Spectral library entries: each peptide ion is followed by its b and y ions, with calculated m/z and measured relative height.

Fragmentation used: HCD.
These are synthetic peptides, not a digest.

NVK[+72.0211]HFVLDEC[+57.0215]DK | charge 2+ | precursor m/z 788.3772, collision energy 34
-----
414.235 100 <b3>
551.294 50 <b4>
147.113 41 <y1>
262.140 39 <y2>
698.362 39 <b5>
214.119 31 <b2>
797.430 30 <b6>
910.515 12 <b7>
715.324 11 <b11(2+)>
1154.584 8 <b9>
-----

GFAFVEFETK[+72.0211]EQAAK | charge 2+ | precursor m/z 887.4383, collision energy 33
-----
276.134 100 <b3>
205.097 87 <b2>
1252.606 58 <y10>
1123.563 42 <y9>
847.452 33 <y7>
1351.674 32 <y11>
976.495 30 <y8>
147.113 27 <y1>
546.288 25 <y5>
423.203 24 <b4>
417.246 18 <y4>
746.404 13 <y6>
289.187 12 <y3>
218.150 11 <y2>
1498.742 6 <y12>
-----

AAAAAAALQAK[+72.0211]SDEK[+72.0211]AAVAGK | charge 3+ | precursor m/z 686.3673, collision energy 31
-----
214.119 100 <b3>
275.171 92 <y3>
143.081 80 <b2>
285.156 76 <b4>
1047.532 63 <y10>
356.193 60 <b5>
204.134 52 <y2>
427.230 49 <b6>
498.267 39 <b7>
516.314 33 <y6>
445.277 32 <y5>
374.240 31 <y4>
1318.685 22 <y12>
960.500 21 <y9>
810.447 20 <b10>
147.113 19 <y1>
716.430 17 <y7>
611.351 17 <b8>
1247.648 16 <y11>
845.473 15 <y8>
739.410 14 <b9>
624.328 7 <y11(2+)>
771.394 5 <b15(2+)>
780.417 5 <y14(2+)>
1010.563 4 <b11>
1446.743 4 <y13>
842.431 3 <b17(2+)>
524.269 3 <y10(2+)>
423.240 3 <y8(2+)>
659.846 3 <y12(2+)>
358.719 2 <y7(2+)>
723.875 2 <y13(2+)>
480.753 2 <y9(2+)>
1559.828 1 <y14>
505.785 1 <b11(2+)>
1630.865 1 <y15>
815.936 1 <y15(2+)>
1541.781 1 <b15>
851.455 1 <y16(2+)>
922.492 1 <y18(2+)>
886.973 1 <y17(2+)>
806.912 1 <b16(2+)>
891.965 1 <b18(2+)>
958.010 1 <y19(2+)>
-----

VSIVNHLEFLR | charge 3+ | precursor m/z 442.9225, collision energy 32
-----
614.346 100 <y10(2+)>
514.288 79 <y8(2+)>
928.500 67 <y7>
677.398 63 <y5>
407.732 61 <y6(2+)>
464.754 59 <y7(2+)>
564.314 58 <y4>
570.830 58 <y9(2+)>
814.457 37 <y6>
187.108 37 <b2>
175.119 34 <y1>
435.271 29 <y3>
1027.568 29 <y8>
300.192 16 <b3>
288.203 8 <y2>
218.139 3 <y3(2+)>
576.824 2 <b10(2+)>
650.362 1 <b6>
325.685 1 <b6(2+)>
-----

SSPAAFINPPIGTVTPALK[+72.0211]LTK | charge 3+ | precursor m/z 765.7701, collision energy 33
-----
842.535 100 <y7>
754.458 60 <y14(2+)>
943.582 49 <y8>
421.771 33 <y7(2+)>
1200.720 20 <y11>
147.113 13 <y1>
674.445 13 <y5>
472.295 12 <y8(2+)>
561.361 11 <y4>
788.394 10 <b8>
1042.651 9 <y9>
1410.857 9 <y13>
414.198 9 <b5>
561.267 9 <b6>
248.160 8 <y2>
361.245 7 <y3>
1313.804 6 <y12>
1143.698 6 <y10>
343.161 6 <b4>
175.071 5 <b2>
272.124 4 <b3>
674.351 4 <b7>
657.406 4 <y12(2+)>
1253.652 4 <b13>
1507.909 3 <y14>
-----

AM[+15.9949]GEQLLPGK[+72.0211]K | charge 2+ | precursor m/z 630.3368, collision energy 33
-----
501.303 100 <y4>
1041.594 25 <y9>
614.387 18 <y5>
219.080 14 <b2>
147.113 11 <y1>
727.471 9 <y6>
855.530 7 <y7>
347.229 7 <y2>
404.250 6 <y3>
646.286 5 <b6>
276.101 4 <b3>
405.144 4 <b4>
984.572 3 <y8>
533.202 2 <b5>
759.371 2 <b7>
594.818 1 <y10(2+)>
-----

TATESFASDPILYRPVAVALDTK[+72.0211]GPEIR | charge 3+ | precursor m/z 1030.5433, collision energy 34
-----
1090.625 100 <y19(2+)>
872.484 26 <y7>
1227.174 21 <y22(2+)>
1191.655 17 <y21(2+)>
173.092 16 <b2>
1344.224 15 <y24(2+)>
1300.708 14 <y23(2+)>
288.203 11 <y2>
1537.858 10 <y14>
1148.139 6 <y20(2+)>
175.119 6 <y1>
274.140 6 <b3>
571.320 5 <y5>
1408.745 5 <y25(2+)>
929.015 4 <y16(2+)>
987.511 4 <y8>
1171.632 4 <y10>
985.557 4 <y17(2+)>
847.483 3 <y15(2+)>
1100.595 3 <y9>
1341.737 3 <y12>
1459.269 3 <y26(2+)>
1270.700 3 <y11>
514.298 2 <y4>
771.436 2 <y6>
403.182 2 <b4>
490.214 2 <b5>
1042.099 1 <y18(2+)>
637.283 1 <b6>
708.320 1 <b7>
-----